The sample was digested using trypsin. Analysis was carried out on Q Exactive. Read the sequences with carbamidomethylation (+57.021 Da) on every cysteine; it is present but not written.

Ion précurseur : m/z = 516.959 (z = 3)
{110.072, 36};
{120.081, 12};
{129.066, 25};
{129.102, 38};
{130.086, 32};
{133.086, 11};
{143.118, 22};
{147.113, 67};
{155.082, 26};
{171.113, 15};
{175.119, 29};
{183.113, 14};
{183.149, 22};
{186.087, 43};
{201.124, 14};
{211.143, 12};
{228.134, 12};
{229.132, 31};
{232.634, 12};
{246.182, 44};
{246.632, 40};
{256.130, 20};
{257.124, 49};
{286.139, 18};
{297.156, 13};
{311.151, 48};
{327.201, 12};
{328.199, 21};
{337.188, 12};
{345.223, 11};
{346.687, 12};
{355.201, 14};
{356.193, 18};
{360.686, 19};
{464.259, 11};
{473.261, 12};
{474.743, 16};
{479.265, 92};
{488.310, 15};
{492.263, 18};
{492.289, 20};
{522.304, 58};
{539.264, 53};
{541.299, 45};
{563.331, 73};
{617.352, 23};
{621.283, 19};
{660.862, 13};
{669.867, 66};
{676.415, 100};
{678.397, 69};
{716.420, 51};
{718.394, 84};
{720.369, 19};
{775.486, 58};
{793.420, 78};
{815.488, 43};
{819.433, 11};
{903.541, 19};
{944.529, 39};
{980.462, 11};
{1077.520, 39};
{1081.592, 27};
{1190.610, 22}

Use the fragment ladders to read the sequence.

The uncharged mass of the precursor at m/z 516.959 (3+) is 1547.855 Da.

Start at 19.018 (water plus a proton) and follow the y series from the C-terminus:
y1 147.113: +128.095 = K
y2 246.182: +99.069 = V
y4 488.310: +242.128 = maybe E + L/I, or K + N; order not shown
y5 617.352: +129.042 = E
y6 716.420: +99.068 = V
y7 815.488: +99.068 = V
y8 944.529: +129.041 = E
y9 1081.592: +137.063 = H
Beyond the last y ion, up to the whole peptide (MH+): 467.27 = a stretch of undetermined residues

In the b series, reading runs from the N-terminus and begins at a proton (1.007):
b2 211.143: +210.136 = maybe L/I + P; order not shown
b ion 1190.610: +979.467 = a stretch of undetermined residues
Final b -> MH+ less water: 340.24 = a stretch of undetermined residues

Joining the ladders at b 211.143 and y 1081.592: 257.13 = maybe A + W, or E + K, or R + T; order not shown
Joining the ladders at b 1190.610 and y 488.310: 129.05 = E
Joining the ladders at b 1190.610 and y 246.182: 113.08 = L/I

From these steps alone: <gap 210.136><gap 257.13>HEVVEELVK. L is written for L/I.

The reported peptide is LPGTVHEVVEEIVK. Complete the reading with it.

- LP: calculated 210.137, observed 210.136
- GTV: calculated 257.138, observed 257.13
Calculated mass 1547.856 Da; observed 1547.855 Da.

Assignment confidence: 99%
Explained peaks: 110.072 Imm-H | 129.102 y1-H2O | 130.086 y1-NH3 | 147.113 y1 | 183.149 a2 | 211.143 b2 | 246.182 y2 | 256.130 int. PGT | 355.201 int. PGTV | 464.259 y8-NH3 2+ | 479.265 y13 3+ | 488.310 y4 | 541.299 y9 2+ | 617.352 y5 | 660.862 y12-H2O 2+ | 669.867 y12 2+ | 716.420 y6 | 718.394 y13 2+ | 815.488 y7 | 944.529 y8 | 1081.592 y9 | 1190.610 b11